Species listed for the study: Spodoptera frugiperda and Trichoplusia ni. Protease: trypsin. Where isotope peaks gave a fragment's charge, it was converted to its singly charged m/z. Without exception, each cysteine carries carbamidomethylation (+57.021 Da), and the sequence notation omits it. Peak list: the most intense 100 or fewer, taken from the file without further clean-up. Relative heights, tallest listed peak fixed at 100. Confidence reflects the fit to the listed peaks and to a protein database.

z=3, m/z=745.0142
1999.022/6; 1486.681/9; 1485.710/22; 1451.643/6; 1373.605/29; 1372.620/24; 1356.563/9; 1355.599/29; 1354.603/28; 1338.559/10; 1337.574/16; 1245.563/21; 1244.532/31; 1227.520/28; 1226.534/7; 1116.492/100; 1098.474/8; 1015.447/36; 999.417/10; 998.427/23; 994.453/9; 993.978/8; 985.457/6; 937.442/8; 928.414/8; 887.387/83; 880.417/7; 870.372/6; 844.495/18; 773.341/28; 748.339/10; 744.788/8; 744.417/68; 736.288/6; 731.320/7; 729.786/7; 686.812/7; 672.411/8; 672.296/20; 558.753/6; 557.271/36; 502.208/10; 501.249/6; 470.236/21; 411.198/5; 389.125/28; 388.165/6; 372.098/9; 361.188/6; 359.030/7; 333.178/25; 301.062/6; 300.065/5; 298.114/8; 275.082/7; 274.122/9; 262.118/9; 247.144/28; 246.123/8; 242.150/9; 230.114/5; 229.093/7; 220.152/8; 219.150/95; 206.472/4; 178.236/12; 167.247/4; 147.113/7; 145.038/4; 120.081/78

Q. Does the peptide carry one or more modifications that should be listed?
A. No reportable modification.

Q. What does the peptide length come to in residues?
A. 19 residues.

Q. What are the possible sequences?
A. VFNNCLLQQTQNTDSHGEK, very strong

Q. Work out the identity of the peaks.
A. 120.081 -> imm F | 147.113 -> y1 | 219.150 -> a2 | 220.152 -> a2 iso1 | 229.093 -> internal-NN | 230.114 -> internal-QT | 242.150 -> internal-LQ | 247.144 -> b2 | 262.118 -> internal-FN | 274.122 -> internal-CL | 275.082 -> internal-NC | 333.178 -> y3 | 361.188 -> b3 | 388.165 -> internal-NCL | 389.125 -> internal-NNC | 470.236 -> y4 | 501.249 -> internal-NCLL | 502.208 -> internal-NNCL | 557.271 -> y5 | 558.753 -> y10++ | 672.296 -> y6 | 686.812 -> y12++ | 731.320 -> b6-NH3 | 748.339 -> b6 | 773.341 -> y7 | 870.372 -> y8-NH3 | 887.387 -> y8 | 928.414 -> y16-NH3++ | 998.427 -> y9-NH3 | 1015.447 -> y9 | 1098.474 -> y10-H2O | 1116.492 -> y10 | 1226.534 -> y11-H2O | 1227.520 -> y11-NH3 | 1354.603 -> y12-H2O | 1355.599 -> y12-NH3 | 1372.620 -> y12 | 1485.710 -> y13

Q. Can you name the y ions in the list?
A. y1, y3, y4, y5, y6, y7, y8, y9, y10, y12 and y13.

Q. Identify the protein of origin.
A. SFRICE_008954 (SFRICE_008954, A0A2H1VZQ4, Spodoptera frugiperda), residues 767 to 785 (not unique: other genes encoding it, 2).

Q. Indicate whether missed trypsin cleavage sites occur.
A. No site was missed.

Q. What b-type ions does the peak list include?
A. b2, b3 and b6.